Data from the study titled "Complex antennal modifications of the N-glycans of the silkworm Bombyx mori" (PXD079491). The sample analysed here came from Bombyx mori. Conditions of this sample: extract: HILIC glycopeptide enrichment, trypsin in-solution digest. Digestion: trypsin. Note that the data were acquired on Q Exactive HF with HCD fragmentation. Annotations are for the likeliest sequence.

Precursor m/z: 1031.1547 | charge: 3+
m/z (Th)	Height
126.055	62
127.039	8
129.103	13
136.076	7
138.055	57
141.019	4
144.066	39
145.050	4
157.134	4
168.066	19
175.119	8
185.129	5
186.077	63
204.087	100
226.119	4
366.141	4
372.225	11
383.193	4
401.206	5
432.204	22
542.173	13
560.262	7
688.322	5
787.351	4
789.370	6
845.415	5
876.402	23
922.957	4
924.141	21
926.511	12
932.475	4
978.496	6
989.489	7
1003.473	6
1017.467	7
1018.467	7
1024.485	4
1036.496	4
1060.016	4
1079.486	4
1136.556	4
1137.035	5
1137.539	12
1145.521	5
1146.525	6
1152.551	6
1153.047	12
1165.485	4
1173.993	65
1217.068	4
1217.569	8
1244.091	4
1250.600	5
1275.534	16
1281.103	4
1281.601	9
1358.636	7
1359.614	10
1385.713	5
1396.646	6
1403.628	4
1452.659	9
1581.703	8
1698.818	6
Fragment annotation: 372.225 [y3 +PQK], 1018.467 [y9], 1359.614 [y12 +PED], 1003.473 [y19 2+], 1060.016 [y20 2+ +I], 1153.047 [y22 2+ +GE], 1217.569 [y23 2+ +E], 1281.601 [y24 2+ +Q], 1396.646 [y26 2+ +TE], 401.206 [b4], 787.351 [b7 +EQE], 129.103 [y1-H2O], 1698.818 [y16-H2O], 383.193 [b4-H2O]
Best hit: ADITEQEGEITSTSAAKPEDVSN[Deamidated]DTEPQK 75%
Neutral mass: 3090.442 Da